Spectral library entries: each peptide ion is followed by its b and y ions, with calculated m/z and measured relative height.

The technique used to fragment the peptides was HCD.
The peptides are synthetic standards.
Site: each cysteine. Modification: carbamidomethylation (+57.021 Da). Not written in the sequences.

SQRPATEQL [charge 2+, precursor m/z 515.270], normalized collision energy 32
[132.102, 188] [y1]
[216.098, 105] [b2]
[260.160, 104] [y2]
[270.648, 12] [b5^2]
[321.172, 66] [b6^2]
[372.199, 450] [b3]
[385.693, 160] [b7^2]
[389.203, 17] [y3]
[449.723, 91] [b8^2]
[469.252, 16] [b4]
[490.251, 8] [y4]
[540.289, 256] [b5]
[641.337, 476] [b6]
[658.341, 55] [y6]
[770.379, 999] [b7]
[814.442, 78] [y7]
[898.438, 321] [b8]

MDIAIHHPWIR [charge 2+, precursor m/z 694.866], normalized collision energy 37
[175.119, 771] [y1]
[247.075, 504] [b2]
[288.203, 96] [y2]
[360.159, 461] [b3]
[431.196, 217] [b4]
[571.335, 999] [y4]
[708.394, 545] [y5]
[845.453, 302] [y6]
[958.537, 98] [y7]
[1029.574, 111] [y8]

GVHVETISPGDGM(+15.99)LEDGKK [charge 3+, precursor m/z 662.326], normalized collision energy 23
[147.113, 61] [y1]
[157.097, 7] [b2]
[294.156, 283] [b3]
[332.229, 82] [y3]
[368.703, 14] [b7^2]
[393.224, 157] [b4]
[412.219, 62] [b8^2]
[418.713, 24] [y7^2]
[447.223, 198] [y8^2]
[460.745, 12] [b9^2]
[504.737, 50] [y9^2]
[522.267, 84] [b5]
[546.770, 18] [b11^2]
[575.280, 20] [b12^2]
[576.299, 84] [y5]
[581.774, 999] [y11^2]
[623.315, 133] [b6]
[625.290, 339] [y12^2]
[648.798, 60] [b13^2]
[681.832, 34] [y13^2]
[689.383, 82] [y6]
[705.340, 16] [b14^2]
[732.356, 96] [y14^2]
[736.399, 162] [b7]
[769.861, 14] [b15^2]
[796.877, 232] [y15^2]
[823.431, 400] [b8]
[827.375, 29] [b16^2]
[836.418, 38] [y7]
[846.411, 257] [y16^2]
[893.440, 72] [y8]
[914.941, 39] [y17^2]
[1008.467, 29] [y9]
[1065.488, 67] [y10]
[1092.532, 57] [b11]
[1149.553, 13] [b12]
[1162.541, 132] [y11]
[1249.573, 20] [y12]

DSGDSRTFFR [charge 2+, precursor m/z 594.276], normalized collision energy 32
[175.119, 167] [y1]
[203.066, 48] [b2]
[260.088, 19] [b3]
[322.187, 25] [y2]
[363.706, 10] [y5^2]
[375.115, 18] [b4]
[407.222, 999] [y6^2]
[462.147, 5] [b5]
[464.735, 16] [y7^2]
[469.256, 38] [y3]
[493.246, 22] [y8^2]
[536.762, 966] [y9^2]
[570.303, 97] [y4]
[618.248, 20] [b6]
[719.295, 13] [b7]
[813.437, 2] [y6]
[866.364, 38] [b8]
[1013.432, 59] [b9]

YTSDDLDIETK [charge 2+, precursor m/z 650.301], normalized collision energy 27
[147.113, 144] [y1]
[248.160, 98] [y2]
[265.118, 469] [b2]
[377.203, 85] [y3]
[490.287, 97] [y4]
[582.204, 38] [b5]
[605.314, 138] [y5]
[718.398, 116] [y6]
[833.425, 123] [y7]
[948.452, 195] [y8]
[1035.484, 999] [y9]
[1136.532, 244] [y10]

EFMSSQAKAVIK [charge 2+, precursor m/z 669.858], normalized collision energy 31
[147.113, 595] [y1]
[260.197, 461] [y2]
[277.118, 999] [b2]
[359.265, 81] [y3]
[408.159, 109] [b3]
[422.766, 96] [y8^2]
[430.302, 221] [y4]
[466.282, 295] [y9^2]
[490.729, 47] [b9^2]
[495.191, 44] [b4]
[531.802, 579] [y10^2]
[558.397, 184] [y5]
[605.337, 307] [y11^2]
[629.434, 355] [y6]
[710.281, 23] [b6]
[757.493, 228] [y7]
[781.319, 56] [b7]
[844.525, 506] [y8]
[909.413, 25] [b8]
[931.557, 990] [y9]
[980.451, 184] [b9]
[1062.598, 573] [y10]
[1079.519, 263] [b10]
[1192.603, 91] [b11]
[1209.666, 23] [y11]

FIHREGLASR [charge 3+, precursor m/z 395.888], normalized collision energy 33
[175.119, 84] [y1]
[262.151, 26] [y2]
[333.188, 63] [y3]
[394.722, 118] [y7^2]
[463.252, 999] [y8^2]
[503.294, 38] [y5]
[519.794, 335] [y9^2]
[632.336, 74] [y6]

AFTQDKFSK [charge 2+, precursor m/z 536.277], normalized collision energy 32
[147.113, 170] [y1]
[219.113, 536] [b2]
[234.145, 207] [y2]
[320.160, 99] [b3]
[376.701, 49] [y6^2]
[381.213, 189] [y3]
[427.224, 712] [y7^2]
[448.219, 8] [b4]
[463.224, 5] [b8^2]
[500.759, 383] [y8^2]
[509.308, 224] [y4]
[563.246, 31] [b5]
[624.335, 359] [y5]
[691.341, 16] [b6]
[752.394, 306] [y6]
[838.409, 54] [b7]
[853.441, 999] [y7]
[925.441, 44] [b8]
[1000.510, 41] [y8]

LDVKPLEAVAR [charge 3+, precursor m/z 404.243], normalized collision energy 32
[175.119, 93] [y1]
[208.634, 5] [y4^2]
[229.118, 67] [b2]
[246.156, 105] [y2]
[328.187, 9] [b3]
[345.224, 91] [y3]
[378.224, 106] [y7^2]
[416.262, 250] [y4]
[442.272, 121] [y8^2]
[545.304, 162] [y5]
[549.319, 35] [y10^2]
[553.334, 11] [b5]
[658.388, 103] [y6]
[666.419, 9] [b6]
[755.441, 999] [y7]
[795.461, 6] [b7]
[866.498, 8] [b8]
[883.536, 34] [y8]

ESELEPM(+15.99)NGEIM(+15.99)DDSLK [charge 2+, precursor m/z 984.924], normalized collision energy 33
[147.113, 36] [y1]
[217.082, 139] [b2]
[346.124, 593] [b3]
[347.229, 136] [y3]
[459.209, 268] [b4]
[462.256, 129] [y4]
[577.283, 69] [y5]
[588.251, 132] [b5]
[691.302, 999] [y12^2]
[724.318, 209] [y6]
[837.402, 186] [y7]
[966.445, 63] [y8]
[1023.466, 235] [y9]
[1137.509, 179] [y10]
[1381.597, 743] [y12]